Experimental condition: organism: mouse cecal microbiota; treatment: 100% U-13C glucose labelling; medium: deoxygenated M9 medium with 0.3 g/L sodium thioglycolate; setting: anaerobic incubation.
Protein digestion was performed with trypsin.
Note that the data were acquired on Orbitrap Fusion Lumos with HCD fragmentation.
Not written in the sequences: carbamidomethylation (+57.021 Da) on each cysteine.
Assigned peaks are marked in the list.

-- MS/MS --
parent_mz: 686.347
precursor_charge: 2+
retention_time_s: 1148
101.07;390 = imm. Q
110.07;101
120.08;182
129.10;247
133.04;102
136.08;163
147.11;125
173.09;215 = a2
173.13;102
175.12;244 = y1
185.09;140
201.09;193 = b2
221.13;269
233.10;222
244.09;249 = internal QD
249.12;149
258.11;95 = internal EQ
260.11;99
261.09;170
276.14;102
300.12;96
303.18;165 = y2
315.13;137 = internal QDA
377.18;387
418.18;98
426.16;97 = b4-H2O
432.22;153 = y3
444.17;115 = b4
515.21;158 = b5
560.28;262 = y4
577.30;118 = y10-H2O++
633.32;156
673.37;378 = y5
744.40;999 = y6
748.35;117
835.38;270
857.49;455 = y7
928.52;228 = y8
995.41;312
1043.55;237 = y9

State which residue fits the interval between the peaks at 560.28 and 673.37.
A gap of 113.09 fits leucine or isoleucine (L/I), residue mass 113.08.

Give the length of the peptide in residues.
A total of 12 residues.

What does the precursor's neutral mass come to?
Neutral mass = 2 × (m/z − 1.00728) = 1370.679 Da.

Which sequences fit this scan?
* AEQDAIALQEQR (confidence 99%)
Apparently also in the isolation window: EMICSDTVEER (2+), giving b2 261.09, y5 633.32, y6 748.35, y7 835.38, y8 995.41